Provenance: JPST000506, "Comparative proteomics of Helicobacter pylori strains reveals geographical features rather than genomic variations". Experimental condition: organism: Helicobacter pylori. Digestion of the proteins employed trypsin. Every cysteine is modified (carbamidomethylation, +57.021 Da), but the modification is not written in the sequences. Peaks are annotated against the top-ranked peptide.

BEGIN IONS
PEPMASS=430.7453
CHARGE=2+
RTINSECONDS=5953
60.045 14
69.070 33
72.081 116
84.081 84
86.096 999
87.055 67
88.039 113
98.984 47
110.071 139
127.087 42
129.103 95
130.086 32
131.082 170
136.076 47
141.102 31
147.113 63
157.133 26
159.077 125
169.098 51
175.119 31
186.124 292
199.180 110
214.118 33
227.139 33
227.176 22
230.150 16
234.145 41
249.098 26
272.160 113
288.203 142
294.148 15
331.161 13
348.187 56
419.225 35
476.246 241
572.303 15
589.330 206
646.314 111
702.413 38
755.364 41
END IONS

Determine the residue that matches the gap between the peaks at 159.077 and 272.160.
Taking the difference yields 113.083, in agreement with leucine or isoleucine (L/I), residue mass 113.084.

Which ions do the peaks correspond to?
y1+ 147.113; y2+ 234.145; y3+ 348.187; y4+ 419.225; y5+ 476.246; y6+ 589.330; y7+ 702.413; b2+ 159.077; b3+ 272.160; y1-H2O+ 129.103; y1-NH3+ 130.086; y3-NH3+ 331.161; y6-NH3+ 572.303; a1+ 60.045; a2+ 131.082; internal IL-CO 199.180; internal IL 227.176; imm. K-NH3 84.081; imm. L/I 86.096; imm. N 87.055

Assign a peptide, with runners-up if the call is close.
* SAILGANSK [99%]

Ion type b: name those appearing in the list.
b2 and b3.

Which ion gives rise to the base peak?
m/z 86.096: imm. L/I, the immonium ion of leucine or isoleucine.